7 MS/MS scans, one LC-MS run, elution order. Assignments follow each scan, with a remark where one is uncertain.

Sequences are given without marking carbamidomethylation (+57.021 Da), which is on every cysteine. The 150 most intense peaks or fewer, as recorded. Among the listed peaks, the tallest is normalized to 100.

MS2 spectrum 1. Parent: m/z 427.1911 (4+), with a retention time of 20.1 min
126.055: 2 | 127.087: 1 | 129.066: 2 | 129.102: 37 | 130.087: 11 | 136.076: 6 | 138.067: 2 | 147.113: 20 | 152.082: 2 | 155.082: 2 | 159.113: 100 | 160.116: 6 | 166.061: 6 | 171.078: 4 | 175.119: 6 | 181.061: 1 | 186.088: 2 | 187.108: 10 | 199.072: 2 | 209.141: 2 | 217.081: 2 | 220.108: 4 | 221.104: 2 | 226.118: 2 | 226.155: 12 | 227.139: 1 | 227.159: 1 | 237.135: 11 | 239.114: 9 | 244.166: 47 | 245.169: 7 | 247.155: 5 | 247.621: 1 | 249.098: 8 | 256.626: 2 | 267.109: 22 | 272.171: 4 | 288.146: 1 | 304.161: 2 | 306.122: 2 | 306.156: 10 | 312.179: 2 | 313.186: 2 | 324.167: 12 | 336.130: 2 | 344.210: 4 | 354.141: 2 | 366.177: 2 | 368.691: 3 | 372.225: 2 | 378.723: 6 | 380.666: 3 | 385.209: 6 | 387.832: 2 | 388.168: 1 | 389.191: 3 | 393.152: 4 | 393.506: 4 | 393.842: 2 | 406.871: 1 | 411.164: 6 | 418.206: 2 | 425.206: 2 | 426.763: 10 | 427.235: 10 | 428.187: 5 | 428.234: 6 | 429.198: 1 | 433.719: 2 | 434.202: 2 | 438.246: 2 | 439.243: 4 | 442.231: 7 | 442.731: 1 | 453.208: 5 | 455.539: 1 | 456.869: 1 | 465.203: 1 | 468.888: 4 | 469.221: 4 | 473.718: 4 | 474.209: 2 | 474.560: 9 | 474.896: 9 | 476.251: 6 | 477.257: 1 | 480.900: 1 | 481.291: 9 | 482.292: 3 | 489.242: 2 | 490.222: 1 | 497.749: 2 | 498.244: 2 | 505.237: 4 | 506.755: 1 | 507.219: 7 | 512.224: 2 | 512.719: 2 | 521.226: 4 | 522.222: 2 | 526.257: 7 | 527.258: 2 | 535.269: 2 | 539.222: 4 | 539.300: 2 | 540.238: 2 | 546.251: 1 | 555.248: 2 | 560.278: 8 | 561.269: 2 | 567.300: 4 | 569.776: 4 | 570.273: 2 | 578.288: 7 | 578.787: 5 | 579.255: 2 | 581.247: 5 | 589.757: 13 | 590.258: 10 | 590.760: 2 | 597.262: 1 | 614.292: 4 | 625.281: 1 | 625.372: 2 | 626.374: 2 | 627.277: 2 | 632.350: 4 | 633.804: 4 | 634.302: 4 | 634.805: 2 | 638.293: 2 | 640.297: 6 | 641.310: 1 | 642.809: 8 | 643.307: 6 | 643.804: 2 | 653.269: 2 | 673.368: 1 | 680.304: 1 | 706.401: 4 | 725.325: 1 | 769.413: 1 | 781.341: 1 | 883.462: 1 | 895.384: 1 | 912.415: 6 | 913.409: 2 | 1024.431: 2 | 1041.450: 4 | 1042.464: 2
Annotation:
129.102  y(1)-H2O
130.087  y(1)-NH3
136.076  immonium Y
147.113  y(1)
159.113  a(2)
160.116  a(2) iso1
186.088  internal-GQ
187.108  b(2)
199.072  internal-ES-H2O
209.141  internal-VH-CO
217.081  internal-ES
226.155  y(2)-H2O
227.139  y(2)-NH3
227.159  y(2)-H2O iso1
237.135  internal-VH
239.114  internal-HE-CO
244.166  y(2)
245.169  y(2) iso1
249.098  internal-HE-H2O
267.109  internal-HE
306.156  b(3)-H2O
313.186  y(3)-H3PO4
324.167  b(3)
336.130  internal-HES-H2O
354.141  internal-HES
366.177  internal-VHE
380.666  y(12)++++
385.209  y(6)-H3PO4++
393.152  y(3)-H2O
411.164  y(3)
434.202  y(6)++
442.231  y(7)-H3PO4++
442.731  y(7)-H3PO4++ iso1
453.208  b(4)
476.251  y(4)-H3PO4
477.257  y(4)-H3PO4 iso1
507.219  y(12)+++
540.238  b(5)
555.248  y(8)++
578.288  y(10)-H3PO4++
578.787  y(10)-H3PO4++ iso1
579.255  b(6)-H2O
597.262  b(6)
627.277  y(10)++
632.350  y(5)-H3PO4
642.809  y(11)-H3PO4++
643.307  y(11)-H3PO4++ iso1
643.804  y(11)-H3PO4++ iso2
725.325  b(7)
769.413  y(6)-H3PO4
883.462  y(7)-H3PO4
Leading candidate: SVHESGQNHRYS(+79.97)PK
Confidence in the match: 0.99

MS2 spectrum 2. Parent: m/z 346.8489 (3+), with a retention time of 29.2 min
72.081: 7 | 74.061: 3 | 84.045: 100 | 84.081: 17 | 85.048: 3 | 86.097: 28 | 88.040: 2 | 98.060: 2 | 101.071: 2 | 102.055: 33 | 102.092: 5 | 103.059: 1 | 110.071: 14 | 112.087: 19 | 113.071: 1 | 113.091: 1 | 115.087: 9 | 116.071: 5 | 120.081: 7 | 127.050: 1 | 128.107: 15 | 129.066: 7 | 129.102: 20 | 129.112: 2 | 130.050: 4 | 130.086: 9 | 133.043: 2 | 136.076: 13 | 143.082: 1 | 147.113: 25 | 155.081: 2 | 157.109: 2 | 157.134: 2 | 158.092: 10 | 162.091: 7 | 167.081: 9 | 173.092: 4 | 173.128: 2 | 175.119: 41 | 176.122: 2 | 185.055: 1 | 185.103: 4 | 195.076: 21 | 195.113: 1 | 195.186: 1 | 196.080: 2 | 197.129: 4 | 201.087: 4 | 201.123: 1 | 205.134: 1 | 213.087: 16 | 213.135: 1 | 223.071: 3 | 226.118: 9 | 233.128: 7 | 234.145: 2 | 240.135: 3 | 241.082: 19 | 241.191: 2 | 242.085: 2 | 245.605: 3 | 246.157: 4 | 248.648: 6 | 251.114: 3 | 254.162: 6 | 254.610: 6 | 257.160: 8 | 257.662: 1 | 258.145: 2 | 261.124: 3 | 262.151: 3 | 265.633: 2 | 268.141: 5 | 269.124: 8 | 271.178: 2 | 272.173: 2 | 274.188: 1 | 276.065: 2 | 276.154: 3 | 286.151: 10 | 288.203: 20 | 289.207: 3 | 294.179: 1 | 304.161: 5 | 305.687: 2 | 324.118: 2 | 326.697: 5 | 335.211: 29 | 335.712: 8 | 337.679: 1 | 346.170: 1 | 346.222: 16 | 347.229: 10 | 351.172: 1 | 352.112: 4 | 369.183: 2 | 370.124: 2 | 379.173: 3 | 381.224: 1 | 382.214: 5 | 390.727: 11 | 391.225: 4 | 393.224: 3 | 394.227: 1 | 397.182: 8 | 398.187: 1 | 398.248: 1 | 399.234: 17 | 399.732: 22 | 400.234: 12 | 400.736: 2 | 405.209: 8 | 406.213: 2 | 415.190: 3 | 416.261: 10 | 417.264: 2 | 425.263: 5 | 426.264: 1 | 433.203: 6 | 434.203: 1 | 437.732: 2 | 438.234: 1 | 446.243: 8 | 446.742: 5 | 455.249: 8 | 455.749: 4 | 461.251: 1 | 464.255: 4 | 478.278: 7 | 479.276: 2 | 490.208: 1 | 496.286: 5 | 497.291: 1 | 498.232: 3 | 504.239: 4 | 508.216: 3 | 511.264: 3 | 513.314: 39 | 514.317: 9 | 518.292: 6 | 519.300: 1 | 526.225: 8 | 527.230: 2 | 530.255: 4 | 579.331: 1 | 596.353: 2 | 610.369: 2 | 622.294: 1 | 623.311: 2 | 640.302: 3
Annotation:
84.045  immonium E-H2O
85.048  immonium E-H2O iso1
86.097  immonium L/I
101.071  immonium Q
102.055  a(1)
103.059  a(1) iso1
112.087  immonium R-NH3
113.091  immonium R-NH3 iso1
129.112  immonium R
157.109  y(1)-H2O
158.092  y(1)-NH3
175.119  y(1)
176.122  y(1) iso1
213.087  a(2)
223.071  b(2)-H2O
226.118  internal-PQ
241.082  b(2)
242.085  b(2) iso1
248.648  y(4)-NH3++
254.162  internal-RP
254.610  b(4)-H2O++
257.160  y(4)++
257.662  y(4)++ iso1
268.141  internal-ER-H2O
271.178  y(2)-NH3
286.151  internal-ER
288.203  y(2)
289.207  y(2) iso1
326.697  y(5)-NH3++
335.211  y(5)++
335.712  y(5)++ iso1
352.112  b(3)-H2O
370.124  b(3)
379.173  internal-E(-18.01)ER-H2O
390.727  y(6)-H2O++
391.225  y(6)-H2O++ iso1
397.182  internal-E(-18.01)ER
398.187  internal-E(-18.01)ER iso1
398.248  y(3)-H2O
399.234  y(3)-NH3
399.732  y(6)++
400.234  y(6)++ iso1
400.736  y(6)++ iso2
416.261  y(3)
417.264  y(3) iso1
446.243  y(7)-H2O++
446.742  y(7)-H2O++ iso1
455.249  y(7)++
455.749  y(7)++ iso1
496.286  y(4)-NH3
497.291  y(4)-NH3 iso1
498.232  a(4)
508.216  b(4)-H2O
511.264  internal-ERPQ
513.314  y(4)
514.317  y(4) iso1
526.225  b(4)
527.230  b(4) iso1
Leading candidate: EE(-18.01)ERPQIR
Confidence in the match: 0.55
Could also be: E(-18.01)EERPQIR (prob. 0.25); EEE(-18.01)RPQIR (prob. 0.10)

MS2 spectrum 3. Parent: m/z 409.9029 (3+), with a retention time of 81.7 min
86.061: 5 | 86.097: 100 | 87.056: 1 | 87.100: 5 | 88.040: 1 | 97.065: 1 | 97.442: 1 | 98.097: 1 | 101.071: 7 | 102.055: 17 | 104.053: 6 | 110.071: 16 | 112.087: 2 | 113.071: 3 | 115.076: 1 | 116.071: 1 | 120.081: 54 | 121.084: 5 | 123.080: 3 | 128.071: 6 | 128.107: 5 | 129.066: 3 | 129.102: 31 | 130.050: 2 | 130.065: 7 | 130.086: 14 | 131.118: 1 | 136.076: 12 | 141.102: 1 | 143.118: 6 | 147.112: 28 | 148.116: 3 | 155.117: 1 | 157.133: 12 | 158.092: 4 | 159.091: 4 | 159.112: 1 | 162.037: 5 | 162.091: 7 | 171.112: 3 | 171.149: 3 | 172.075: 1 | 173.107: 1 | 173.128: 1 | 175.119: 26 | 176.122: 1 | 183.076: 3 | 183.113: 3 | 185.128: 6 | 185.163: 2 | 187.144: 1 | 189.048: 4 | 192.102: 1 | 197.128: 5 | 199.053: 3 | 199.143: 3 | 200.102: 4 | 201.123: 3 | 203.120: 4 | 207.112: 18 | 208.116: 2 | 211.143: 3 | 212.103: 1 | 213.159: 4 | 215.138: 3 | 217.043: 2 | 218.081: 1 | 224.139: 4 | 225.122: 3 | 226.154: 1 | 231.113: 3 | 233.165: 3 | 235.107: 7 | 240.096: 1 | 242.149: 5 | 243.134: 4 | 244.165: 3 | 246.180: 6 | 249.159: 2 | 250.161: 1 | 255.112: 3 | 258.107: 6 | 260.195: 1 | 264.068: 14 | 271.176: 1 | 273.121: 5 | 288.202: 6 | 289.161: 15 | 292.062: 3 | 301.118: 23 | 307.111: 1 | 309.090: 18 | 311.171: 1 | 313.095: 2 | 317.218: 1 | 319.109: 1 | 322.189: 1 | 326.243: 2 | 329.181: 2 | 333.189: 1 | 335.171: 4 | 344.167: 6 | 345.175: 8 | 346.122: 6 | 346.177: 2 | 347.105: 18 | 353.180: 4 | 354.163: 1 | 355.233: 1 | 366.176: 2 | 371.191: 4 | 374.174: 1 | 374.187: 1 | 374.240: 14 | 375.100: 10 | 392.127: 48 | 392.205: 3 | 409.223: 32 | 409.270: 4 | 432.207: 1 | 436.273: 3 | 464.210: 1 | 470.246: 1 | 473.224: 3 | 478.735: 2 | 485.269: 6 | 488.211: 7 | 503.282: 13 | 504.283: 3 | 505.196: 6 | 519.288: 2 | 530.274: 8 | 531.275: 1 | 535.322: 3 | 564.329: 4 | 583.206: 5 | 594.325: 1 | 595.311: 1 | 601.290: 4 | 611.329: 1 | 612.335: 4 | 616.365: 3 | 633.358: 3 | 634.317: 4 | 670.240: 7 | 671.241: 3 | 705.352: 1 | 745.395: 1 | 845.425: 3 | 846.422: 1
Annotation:
86.061  a(1)
86.097  immonium L/I
87.100  immonium L/I iso1
101.071  immonium Q
102.055  immonium E
129.102  y(1)-H2O
130.086  y(1)-NH3
147.112  y(1)
148.116  y(1) iso1
159.112  y(3)++
224.139  b(2)-H2O
225.122  b(2)-NH3
240.096  internal-EGA-H2O
242.149  b(2)
246.180  y(2)
258.107  internal-EGA
317.218  y(3)
353.180  internal-LQE-H2O
355.233  b(3)
371.191  internal-LQE
374.240  y(4)
485.269  y(5)-H2O
503.282  y(5)
504.283  y(5) iso1
594.325  b(5)-H2O
595.311  b(5)-NH3
612.335  b(5)
616.365  y(6)
Leading candidate: (+42.01)-AKLQELEGAVK
Confidence in the match: 0.70
Could also be: AK(+42.01)LQELEGAVK (prob. 0.10)

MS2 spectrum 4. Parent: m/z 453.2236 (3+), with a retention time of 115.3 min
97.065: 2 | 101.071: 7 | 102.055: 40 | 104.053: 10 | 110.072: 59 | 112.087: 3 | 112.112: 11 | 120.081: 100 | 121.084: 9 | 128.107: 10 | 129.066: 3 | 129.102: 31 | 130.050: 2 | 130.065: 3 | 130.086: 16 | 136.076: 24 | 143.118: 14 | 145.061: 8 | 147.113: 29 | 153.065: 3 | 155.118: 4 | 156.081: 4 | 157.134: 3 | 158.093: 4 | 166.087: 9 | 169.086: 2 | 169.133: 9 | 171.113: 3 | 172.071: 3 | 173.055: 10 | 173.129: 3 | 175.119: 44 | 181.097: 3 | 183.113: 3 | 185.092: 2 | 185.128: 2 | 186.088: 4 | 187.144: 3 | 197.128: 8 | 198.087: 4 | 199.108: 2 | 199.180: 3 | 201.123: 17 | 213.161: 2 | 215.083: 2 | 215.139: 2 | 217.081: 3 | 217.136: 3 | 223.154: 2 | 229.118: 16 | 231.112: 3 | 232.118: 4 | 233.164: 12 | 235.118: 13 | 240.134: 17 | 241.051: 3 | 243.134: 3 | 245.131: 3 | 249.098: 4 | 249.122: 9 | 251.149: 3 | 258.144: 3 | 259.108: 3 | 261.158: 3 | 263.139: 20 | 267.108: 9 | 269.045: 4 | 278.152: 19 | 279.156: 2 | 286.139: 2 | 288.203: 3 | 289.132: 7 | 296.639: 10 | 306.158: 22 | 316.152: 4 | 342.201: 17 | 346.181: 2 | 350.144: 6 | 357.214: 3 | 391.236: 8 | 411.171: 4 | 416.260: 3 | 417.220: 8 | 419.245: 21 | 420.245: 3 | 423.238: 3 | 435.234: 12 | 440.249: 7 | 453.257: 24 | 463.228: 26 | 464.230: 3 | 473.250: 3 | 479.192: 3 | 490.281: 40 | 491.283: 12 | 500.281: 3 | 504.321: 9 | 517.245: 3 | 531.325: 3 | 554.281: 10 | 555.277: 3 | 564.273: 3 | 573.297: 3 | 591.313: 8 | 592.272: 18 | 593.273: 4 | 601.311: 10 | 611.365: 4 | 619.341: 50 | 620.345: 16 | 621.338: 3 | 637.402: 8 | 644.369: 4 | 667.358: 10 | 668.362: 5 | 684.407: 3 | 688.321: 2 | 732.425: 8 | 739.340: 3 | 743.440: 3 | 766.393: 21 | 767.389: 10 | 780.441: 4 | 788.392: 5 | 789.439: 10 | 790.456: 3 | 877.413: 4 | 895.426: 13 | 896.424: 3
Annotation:
102.055  immonium E
104.053  immonium M
110.072  immonium H
112.087  immonium R-NH3
112.112  a(1)
120.081  immonium F
121.084  immonium F iso1
157.134  internal-AL-CO
158.093  y(1)-NH3
169.133  a(2)
175.119  y(1)
185.128  internal-AL
197.128  b(2)
217.136  internal-LM-CO
232.118  b(4)++
245.131  internal-LM
249.098  internal-EH-H2O
267.108  internal-EH
289.132  y(2)-NH3
296.639  b(5)++
306.158  y(2)
419.245  y(3)
420.245  y(3) iso1
435.234  a(4)
463.228  b(4)
464.230  b(4) iso1
473.250  y(4)-NH3
490.281  y(4)
491.283  y(4) iso1
564.273  a(5)
592.272  b(5)
593.273  b(5) iso1
601.311  y(5)-H2O
739.340  b(6)
766.393  y(6)
877.413  y(7)-H2O
895.426  y(7)
896.424  y(7) iso1
Leading candidate: (+26.02)-LGEHEFEALMR
Confidence in the match: 0.85

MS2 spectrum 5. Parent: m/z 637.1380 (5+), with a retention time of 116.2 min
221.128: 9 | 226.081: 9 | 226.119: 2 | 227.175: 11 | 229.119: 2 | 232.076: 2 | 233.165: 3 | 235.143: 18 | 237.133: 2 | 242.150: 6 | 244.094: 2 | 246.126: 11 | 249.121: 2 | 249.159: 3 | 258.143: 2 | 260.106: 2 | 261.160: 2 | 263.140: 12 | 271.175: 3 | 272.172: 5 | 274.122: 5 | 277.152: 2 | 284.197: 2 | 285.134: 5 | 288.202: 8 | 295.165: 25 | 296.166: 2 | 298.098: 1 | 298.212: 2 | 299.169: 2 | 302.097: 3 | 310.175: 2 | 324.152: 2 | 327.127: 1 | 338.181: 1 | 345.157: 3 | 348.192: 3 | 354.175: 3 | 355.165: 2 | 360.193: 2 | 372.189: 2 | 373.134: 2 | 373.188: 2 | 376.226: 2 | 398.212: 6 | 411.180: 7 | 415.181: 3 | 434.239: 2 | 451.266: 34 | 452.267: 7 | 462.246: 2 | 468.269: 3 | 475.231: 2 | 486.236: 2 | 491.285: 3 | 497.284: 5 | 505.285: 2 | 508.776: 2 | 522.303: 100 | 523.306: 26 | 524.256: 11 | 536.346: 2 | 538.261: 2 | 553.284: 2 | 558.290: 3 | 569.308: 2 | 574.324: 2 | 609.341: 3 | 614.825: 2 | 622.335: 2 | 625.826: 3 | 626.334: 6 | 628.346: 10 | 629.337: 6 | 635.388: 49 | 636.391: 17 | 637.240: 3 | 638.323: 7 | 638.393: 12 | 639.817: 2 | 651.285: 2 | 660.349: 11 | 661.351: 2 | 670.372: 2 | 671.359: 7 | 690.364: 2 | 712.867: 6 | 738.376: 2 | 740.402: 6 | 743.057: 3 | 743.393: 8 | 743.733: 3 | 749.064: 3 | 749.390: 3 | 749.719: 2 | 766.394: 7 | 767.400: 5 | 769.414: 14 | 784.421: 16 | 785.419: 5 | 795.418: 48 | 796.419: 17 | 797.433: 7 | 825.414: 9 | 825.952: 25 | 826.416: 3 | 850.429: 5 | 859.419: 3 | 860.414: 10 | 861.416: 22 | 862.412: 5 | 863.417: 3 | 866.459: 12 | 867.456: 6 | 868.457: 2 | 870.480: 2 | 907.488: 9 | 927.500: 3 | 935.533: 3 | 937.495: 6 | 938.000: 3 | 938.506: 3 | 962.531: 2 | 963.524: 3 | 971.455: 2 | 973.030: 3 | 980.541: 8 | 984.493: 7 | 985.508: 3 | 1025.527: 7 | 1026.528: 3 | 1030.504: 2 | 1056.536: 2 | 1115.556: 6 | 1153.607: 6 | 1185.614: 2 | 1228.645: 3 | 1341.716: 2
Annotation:
226.081  b(2)-H2O
226.119  b(4)-H2O++
227.175  internal-IL
232.076  internal-AC
237.133  internal-HV
244.094  b(2)
246.126  internal-CI-CO
271.175  y(2)-NH3
274.122  internal-CI
288.202  y(2)
302.097  internal-GED
345.157  internal-ACI
348.192  internal-IAY
354.175  b(3)-H2O
355.165  b(3)-NH3
360.193  b(6)++
372.189  b(3)
373.134  internal-GEDA
398.212  y(6)++
415.181  internal-IGED
434.239  y(3)-NH3
451.266  y(3)
452.267  y(3) iso1
462.246  internal-LNPH
505.285  y(4)-NH3
508.776  b(9)-H2O++
522.303  y(4)
523.306  y(4) iso1
574.324  b(10)++
622.335  b(11)-H2O++
635.388  y(5)
636.391  y(5) iso1
671.359  b(12)-NH3++
749.064  b(20)+++
795.418  y(6)
796.419  y(6) iso1
866.459  y(7)
867.456  y(7) iso1
868.457  y(7) iso2
907.488  b(16)-NH3++
937.495  y(8)
938.506  y(8) iso1
963.524  b(17)-H2O++
1185.614  b(22)-NH3++
1341.716  b(12)-NH3
Leading candidate: (+42.01)-NSKPIHTTILNPHVHVIGEDAACIAYIR
Confidence in the match: 0.35

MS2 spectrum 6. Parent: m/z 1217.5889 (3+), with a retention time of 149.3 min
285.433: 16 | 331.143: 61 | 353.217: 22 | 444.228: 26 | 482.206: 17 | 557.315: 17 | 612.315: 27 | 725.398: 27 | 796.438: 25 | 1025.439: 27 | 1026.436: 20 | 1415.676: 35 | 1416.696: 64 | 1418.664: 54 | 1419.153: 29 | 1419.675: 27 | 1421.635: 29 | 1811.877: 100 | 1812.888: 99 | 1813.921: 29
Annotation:
331.143  b(3)
444.228  b(4)
557.315  b(5)
796.438  b(8)-H2O
1415.676  y(15)
1418.664  y(28)++
1419.153  y(28)++ iso1
1811.877  y(19)
1812.888  y(19) iso1
Leading candidate: GLCLLASVPSCVEDLSHPVAEPGSSQAGSISNTGPR with an M+1 precursor
Confidence in the match: 0.60

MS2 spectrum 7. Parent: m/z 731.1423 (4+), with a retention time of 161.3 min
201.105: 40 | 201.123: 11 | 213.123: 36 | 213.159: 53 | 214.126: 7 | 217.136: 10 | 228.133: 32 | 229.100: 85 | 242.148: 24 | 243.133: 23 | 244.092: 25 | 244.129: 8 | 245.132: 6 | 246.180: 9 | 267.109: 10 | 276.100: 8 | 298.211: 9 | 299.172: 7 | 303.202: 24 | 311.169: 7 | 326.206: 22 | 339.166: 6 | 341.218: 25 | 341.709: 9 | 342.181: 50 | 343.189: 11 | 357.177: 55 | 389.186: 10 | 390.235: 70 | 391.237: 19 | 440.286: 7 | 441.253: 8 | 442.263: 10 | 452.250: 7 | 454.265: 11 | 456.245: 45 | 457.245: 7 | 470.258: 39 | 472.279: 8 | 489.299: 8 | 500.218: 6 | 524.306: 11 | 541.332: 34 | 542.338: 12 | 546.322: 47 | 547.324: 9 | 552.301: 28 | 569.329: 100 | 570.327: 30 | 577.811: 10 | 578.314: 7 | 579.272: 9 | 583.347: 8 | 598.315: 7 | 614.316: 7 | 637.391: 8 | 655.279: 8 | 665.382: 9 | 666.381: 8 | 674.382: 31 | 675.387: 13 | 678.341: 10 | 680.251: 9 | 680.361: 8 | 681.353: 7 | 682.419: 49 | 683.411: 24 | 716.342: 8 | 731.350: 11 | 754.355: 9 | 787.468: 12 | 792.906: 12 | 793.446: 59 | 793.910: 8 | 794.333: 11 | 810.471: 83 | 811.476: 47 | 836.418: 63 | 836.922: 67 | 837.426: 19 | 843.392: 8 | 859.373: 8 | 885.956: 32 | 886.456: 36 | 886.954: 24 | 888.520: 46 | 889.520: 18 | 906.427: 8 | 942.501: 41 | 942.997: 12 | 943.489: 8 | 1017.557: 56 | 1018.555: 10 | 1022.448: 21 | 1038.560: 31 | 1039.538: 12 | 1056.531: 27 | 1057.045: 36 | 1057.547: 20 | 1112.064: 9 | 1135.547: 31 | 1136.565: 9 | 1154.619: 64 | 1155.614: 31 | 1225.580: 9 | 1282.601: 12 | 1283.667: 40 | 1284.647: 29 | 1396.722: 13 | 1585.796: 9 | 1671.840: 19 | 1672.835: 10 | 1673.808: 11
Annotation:
201.105  internal-PM-CO
213.159  b(2)
217.136  internal-MI-CO
228.133  internal-NI
229.100  internal-PM
242.148  internal-LQ
243.133  internal-LE
244.092  internal-EN
244.129  internal-VSG
245.132  internal-MI
246.180  y(2)
267.109  internal-EH
276.100  internal-SGM
299.172  internal-IQG
303.202  y(3)
339.166  internal-LEN-H2O
341.218  internal-NIL
342.181  internal-PMI
357.177  internal-LEN
389.186  internal-SGML
390.235  y(4)
391.237  y(4) iso1
441.253  internal-PMIV
456.245  b(4)
457.245  b(4) iso1
470.258  internal-LENI
472.279  y(5)-NH3
489.299  y(5)
541.332  a(5)
542.338  a(5) iso1
546.322  y(6)
547.324  y(6) iso1
552.301  b(5)-NH3
569.329  b(5)
577.811  y(11)++
578.314  y(11)++ iso1
665.382  b(6)-NH3
674.382  y(7)
675.387  y(7) iso1
682.419  b(6)
787.468  y(8)
792.906  y(15)++
793.446  b(7)-NH3
810.471  b(7)
811.476  b(7) iso1
836.418  y(16)++
836.922  y(16)++ iso1
837.426  y(16)++ iso2
885.956  y(17)++
886.456  y(17)++ iso1
886.954  y(17)++ iso2
888.520  y(9)
889.520  y(9) iso1
942.501  y(18)++
942.997  y(18)++ iso1
1017.557  y(10)
1018.555  y(10) iso1
1038.560  b(9)
1056.531  y(20)++
1112.064  y(21)-NH3++
1154.619  y(11)
1155.614  y(11) iso1
1283.667  y(12)
1396.722  y(13)
1671.840  y(16)
1672.835  y(16) iso1
Leading candidate: VLENILQPMIVSGMLEHETIQGVSGVK
Confidence in the match: 0.99

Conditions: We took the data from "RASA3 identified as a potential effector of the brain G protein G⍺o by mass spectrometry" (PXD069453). The sample originates from Mus musculus. The study asks whether activated Gαo directly binds effector proteins in the brain. Gαo complexes were immunopurified from mouse brain lysates pretreated with GDP or GTPγS, with control IgG immunoprecipitations as negative controls, in triplicate, and analysed by LC-MS/MS to find proteins enriched with active Gαo. Recorded for this sample: material: whole brain lysate immunoprecipitate; treatment: control IgG IP; extract: gel plug in-gel tryptic digest. Digestion protease: trypsin. For these measurements the instrument was Q Exactive Plus.